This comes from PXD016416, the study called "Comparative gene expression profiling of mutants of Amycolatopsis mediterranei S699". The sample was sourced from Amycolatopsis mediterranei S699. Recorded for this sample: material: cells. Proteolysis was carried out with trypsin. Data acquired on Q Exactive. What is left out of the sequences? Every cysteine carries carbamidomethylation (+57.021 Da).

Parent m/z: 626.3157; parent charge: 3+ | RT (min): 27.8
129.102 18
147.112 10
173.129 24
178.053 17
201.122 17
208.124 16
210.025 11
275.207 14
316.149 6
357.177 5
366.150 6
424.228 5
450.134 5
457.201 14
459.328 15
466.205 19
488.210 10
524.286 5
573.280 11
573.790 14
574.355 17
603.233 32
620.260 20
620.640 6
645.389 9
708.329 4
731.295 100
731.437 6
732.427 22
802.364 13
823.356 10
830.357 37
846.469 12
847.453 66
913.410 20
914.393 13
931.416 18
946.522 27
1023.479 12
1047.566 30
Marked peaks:
147.112 y(1) +K
275.207 y(2) +K
459.328 y(4) +AI
574.355 y(5) +N(deam)
645.389 y(6) +A
732.427 y(7) +S
847.453 y(8) +D
424.228 y(8)^2
946.522 y(9) +V
1047.566 y(10) +T
524.286 y(10)^2
488.210 b(4)
603.233 b(5) +D
731.295 b(6) +Q
366.150 b(6)^2
830.357 b(7) +V
931.416 b(8) +T
466.205 b(8)^2
129.102 y(1)-H2O
913.410 b(8)-H2O
914.393 b(8)-NH3
457.201 b(8)-H2O^2
802.364 a(7)
620.640 p-NH3^3
173.129 VT-CO internal
201.122 VT internal
316.149 TVD internal
Assignment: DRTDDQVTVDSAN(deam)AIKK - high, 98%
Theoretical neutral mass: 1875.9174 Da
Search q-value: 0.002
Protein match: Isocitrate dehydrogenase [NADP] (RAM_04255, A0A9R0U699)
Taxon: Amycolatopsis mediterranei